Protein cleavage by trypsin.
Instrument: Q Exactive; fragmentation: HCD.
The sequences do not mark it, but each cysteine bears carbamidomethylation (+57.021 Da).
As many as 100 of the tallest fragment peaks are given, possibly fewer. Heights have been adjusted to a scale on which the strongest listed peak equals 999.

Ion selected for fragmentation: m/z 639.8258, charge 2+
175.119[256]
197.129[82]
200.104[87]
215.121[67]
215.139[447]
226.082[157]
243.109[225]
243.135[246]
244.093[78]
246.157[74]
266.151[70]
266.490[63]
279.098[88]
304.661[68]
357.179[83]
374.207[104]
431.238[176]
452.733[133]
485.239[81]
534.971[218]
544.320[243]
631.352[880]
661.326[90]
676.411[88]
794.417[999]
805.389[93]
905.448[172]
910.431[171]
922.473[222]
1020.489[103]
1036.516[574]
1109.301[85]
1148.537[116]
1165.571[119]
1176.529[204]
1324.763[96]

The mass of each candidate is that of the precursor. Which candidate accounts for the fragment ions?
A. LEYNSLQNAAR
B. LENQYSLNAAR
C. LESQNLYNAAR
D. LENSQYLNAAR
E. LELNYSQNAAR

Answer: B

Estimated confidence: confident, 99%
Ion assignments:
175.119: y1
246.157: y2
431.238: y4
544.320: y5
631.352: y6
794.417: y7
922.473: y8
1036.516: y9
1165.571: y10
243.135: b2
357.179: b3
485.239: b4
905.448: y8-17
452.733: y8-18^2
1148.537: y10-17
215.139: a2
226.082: int(EN-18)
243.109: int(NQ)
244.093: int(EN)